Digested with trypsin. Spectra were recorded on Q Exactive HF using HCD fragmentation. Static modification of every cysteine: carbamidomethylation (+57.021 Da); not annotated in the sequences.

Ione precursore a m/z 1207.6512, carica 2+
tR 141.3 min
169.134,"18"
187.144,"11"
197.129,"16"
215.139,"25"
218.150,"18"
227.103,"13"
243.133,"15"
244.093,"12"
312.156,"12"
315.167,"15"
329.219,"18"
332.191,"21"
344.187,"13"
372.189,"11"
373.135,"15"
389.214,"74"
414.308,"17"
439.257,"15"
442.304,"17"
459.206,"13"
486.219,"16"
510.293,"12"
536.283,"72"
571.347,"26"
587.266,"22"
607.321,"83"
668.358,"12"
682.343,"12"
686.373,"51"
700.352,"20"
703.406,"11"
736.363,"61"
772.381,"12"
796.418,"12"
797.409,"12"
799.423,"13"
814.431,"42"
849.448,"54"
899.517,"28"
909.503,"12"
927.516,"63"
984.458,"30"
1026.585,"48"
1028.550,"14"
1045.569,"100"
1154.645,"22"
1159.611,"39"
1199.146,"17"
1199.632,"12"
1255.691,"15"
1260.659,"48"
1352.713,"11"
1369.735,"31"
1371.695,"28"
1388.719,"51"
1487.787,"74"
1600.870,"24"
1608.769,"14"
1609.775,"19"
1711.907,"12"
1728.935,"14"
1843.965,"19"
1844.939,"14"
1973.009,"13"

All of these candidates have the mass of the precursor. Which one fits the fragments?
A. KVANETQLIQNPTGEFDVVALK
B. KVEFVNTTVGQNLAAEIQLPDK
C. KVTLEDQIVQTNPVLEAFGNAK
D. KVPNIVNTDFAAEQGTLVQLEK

C, KVTLEDQIVQTNPVLEAFGNAK. Series b and y, matched ions: 0 for A, 2 for B, 26 for C and 2 for D.

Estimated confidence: secure
Fragment ions:
y2 +AK: 218.150
y3 +N: 332.191
y4 +G: 389.214
y5 +F: 536.283
y6 +A: 607.321
y7 +E: 736.363
y8 +L: 849.448
y10 +PV: 1045.569
y11 +N: 1159.611
y12 +T: 1260.659
y13 +Q: 1388.719
y14 +V: 1487.787
y15 +I: 1600.870
y16 +Q: 1728.935
y17 +D: 1843.965
y18 +E: 1973.009
b3 +KVT: 329.219
b4 +L: 442.304
b5 +E: 571.347
b6 +D: 686.373
b7 +Q: 814.431
b8 +I: 927.516
b9 +V: 1026.585
b10 +Q: 1154.645
b11 +T: 1255.691
b12 +N: 1369.735
y3-17: 315.167
y4-17: 372.189
y10-17: 1028.550
y13-17: 1371.695
y16-17: 1711.907
b6-18: 668.358
b7-18: 796.418
b7-17: 797.409
b8-18: 909.503
b12-17: 1352.713
a4: 414.308
a8: 899.517
parent-17^2: 1199.146
int PV-28: 169.134
int TL-28: 187.144
int PV: 197.129
int TL: 215.139
int LE: 243.133
int DQ: 244.093
int EDQ: 373.135
int PVLE: 439.257
int TLED: 459.206
int LEDQ: 486.219
int PVLEA: 510.293